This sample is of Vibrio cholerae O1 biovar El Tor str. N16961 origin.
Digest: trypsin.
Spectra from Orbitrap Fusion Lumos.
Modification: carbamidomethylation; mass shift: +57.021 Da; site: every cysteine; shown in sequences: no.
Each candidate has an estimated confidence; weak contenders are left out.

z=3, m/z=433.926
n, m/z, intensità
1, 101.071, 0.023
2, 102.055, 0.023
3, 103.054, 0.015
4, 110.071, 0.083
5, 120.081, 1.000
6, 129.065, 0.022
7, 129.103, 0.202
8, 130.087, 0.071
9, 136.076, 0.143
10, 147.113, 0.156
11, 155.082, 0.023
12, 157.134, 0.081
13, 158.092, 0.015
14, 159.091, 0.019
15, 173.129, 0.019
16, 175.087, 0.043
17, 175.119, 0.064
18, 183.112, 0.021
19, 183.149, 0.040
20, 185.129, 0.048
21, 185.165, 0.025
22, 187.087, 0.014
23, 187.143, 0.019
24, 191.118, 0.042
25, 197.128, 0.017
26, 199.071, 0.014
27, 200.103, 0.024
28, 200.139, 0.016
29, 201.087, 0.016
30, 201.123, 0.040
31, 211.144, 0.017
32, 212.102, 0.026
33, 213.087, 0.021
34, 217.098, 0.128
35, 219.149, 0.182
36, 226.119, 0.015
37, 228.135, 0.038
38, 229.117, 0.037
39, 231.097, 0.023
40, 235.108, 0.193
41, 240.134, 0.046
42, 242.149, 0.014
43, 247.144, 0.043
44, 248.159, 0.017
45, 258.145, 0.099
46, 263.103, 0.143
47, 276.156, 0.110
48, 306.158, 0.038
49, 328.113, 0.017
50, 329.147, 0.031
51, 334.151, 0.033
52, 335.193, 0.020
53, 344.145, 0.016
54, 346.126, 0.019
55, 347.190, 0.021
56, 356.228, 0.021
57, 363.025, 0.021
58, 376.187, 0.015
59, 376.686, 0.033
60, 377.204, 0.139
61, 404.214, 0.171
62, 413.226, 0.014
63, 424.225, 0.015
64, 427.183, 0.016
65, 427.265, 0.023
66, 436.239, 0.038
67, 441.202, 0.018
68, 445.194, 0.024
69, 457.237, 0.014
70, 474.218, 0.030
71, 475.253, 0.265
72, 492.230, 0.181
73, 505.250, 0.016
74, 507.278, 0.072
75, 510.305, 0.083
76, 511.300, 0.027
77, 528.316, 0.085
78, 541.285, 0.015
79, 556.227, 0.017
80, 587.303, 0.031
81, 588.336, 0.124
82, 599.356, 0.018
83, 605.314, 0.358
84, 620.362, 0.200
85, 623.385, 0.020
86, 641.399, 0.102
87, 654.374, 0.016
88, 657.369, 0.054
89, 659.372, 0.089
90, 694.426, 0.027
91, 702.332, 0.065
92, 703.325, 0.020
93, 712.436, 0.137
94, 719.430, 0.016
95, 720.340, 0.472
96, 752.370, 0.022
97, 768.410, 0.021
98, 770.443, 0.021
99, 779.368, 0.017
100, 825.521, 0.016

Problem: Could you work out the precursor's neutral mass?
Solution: From (m/z − 1.00728) × 3 we get 1298.756 Da.

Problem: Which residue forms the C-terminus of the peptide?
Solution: That is lysine (K).

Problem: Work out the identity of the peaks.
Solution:
147.113  y1
276.156  y2
347.190  y3
404.214  y4
475.253  y5
588.336  y6
659.372  y7
356.228  b3
427.265  b4
528.316  b5
641.399  b6
712.436  b7
825.521  b8
129.103  y1-H2O
130.087  y1-NH3
258.145  y2-H2O
457.237  y5-H2O
240.134  b2-NH3
120.081  b2-H2O++
510.305  b5-H2O
623.385  b6-H2O
694.426  b7-H2O
200.103  internal-AGA
242.149  internal-IAG
329.147  internal-AGAE
101.071  imm Q
102.055  imm E

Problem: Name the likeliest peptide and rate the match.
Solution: KQVATLAIAGAEK (confident, 99%)
Likely also present: FDIDTEK [z=2] - b2 263.103, b3 376.187, y3 377.204, y4 492.230, y5 605.314, y6 720.340